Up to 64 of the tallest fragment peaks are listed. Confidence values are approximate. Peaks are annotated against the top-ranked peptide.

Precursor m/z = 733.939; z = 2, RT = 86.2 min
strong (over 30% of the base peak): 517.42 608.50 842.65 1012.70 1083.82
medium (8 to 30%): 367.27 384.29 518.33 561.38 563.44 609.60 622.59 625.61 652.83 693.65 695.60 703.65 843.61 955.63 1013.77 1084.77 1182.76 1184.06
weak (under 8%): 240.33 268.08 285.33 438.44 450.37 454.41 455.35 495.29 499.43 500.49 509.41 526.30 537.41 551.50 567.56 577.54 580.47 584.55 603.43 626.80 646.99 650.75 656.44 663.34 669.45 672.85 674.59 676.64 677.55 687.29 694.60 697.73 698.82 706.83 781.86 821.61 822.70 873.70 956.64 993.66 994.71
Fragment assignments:
517.42	y(5)
842.65	y(8)
1012.70	y(10)
1083.82	y(11)
608.50	b(6)-NH3
1182.76	y(12)
1013.77	y(10) isotope
518.33	y(5) isotope
1084.77	y(11) isotope
843.61	y(8) isotope
367.27	b(3)-NH3
384.29	b(3)
955.63	y(9)
625.61	b(6)
609.60	b(6)-NH3 isotope
455.35	b(4)
495.29	b(5)-NH3
956.64	y(9) isotope
626.80	b(6) isotope
500.49	y(5)-NH3
438.44	b(4)-NH3
499.43	y(5)-H2O
285.33	b(2)
Peptide matches:
1. [Carbamyl]-KLVAGLIPDAGTIR [0.55]
2. K[Carbamyl]LVAGLIPDAGTIR [0.30]

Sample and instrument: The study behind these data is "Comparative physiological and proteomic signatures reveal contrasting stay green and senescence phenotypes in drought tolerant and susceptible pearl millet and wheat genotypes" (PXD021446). Species in the dataset: Triticum aestivum and [Pennisetum] glaucum subsp. monodii. Enzyme used for proteolysis: trypsin. Acquisition details: instrument LTQ Orbitrap Elite, fragmentation CID. Fragment m/z values are accurate only to about 0.5.